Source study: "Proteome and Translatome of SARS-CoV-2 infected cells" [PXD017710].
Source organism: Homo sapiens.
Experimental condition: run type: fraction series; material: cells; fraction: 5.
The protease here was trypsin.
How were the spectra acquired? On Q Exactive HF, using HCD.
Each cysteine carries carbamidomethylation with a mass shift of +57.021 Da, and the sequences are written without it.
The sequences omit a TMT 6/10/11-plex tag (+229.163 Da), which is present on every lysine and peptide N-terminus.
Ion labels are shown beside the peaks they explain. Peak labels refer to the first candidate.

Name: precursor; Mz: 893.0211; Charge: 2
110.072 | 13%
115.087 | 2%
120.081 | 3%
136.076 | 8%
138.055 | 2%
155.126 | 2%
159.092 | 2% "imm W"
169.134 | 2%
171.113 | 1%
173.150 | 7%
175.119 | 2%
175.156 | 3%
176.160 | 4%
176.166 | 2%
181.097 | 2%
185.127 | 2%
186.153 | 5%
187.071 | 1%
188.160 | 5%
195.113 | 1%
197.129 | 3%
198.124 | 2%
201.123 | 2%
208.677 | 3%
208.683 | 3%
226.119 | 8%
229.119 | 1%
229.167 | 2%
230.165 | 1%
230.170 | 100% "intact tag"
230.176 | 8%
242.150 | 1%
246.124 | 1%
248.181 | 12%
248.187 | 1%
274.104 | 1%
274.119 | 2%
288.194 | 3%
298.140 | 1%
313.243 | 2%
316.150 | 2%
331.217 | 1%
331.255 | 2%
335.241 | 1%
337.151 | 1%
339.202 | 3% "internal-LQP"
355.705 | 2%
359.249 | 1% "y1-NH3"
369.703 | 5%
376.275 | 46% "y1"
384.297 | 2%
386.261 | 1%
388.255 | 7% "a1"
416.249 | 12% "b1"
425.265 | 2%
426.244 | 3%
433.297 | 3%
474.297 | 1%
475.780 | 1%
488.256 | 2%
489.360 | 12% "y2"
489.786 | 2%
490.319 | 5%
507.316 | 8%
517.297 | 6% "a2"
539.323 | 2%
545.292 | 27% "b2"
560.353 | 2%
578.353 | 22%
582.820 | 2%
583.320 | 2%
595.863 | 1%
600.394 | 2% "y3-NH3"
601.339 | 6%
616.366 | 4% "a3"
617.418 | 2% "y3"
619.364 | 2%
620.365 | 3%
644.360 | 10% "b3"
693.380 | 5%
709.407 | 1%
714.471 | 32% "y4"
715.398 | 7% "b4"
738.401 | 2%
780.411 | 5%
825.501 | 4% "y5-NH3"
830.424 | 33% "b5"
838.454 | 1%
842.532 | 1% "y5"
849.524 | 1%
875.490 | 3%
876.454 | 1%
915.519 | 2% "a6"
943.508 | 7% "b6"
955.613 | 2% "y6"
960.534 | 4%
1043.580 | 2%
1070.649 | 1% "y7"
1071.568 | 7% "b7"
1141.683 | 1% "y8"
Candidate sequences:
  WEVADLQPQLK | firm
Chemical formula: C77[13C]8H135N17[15N]2O22; Explained intensity: 58%; Bonds covered: 10 of 10; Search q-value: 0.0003; Source protein: Cytochrome b-c1 complex subunit 2, mitochondrial (UQCRC2, P22695); Location: 149-159; Species: Homo sapiens; Precursor neutral mass: 1784.028 Da; Residues the ladder does not order: none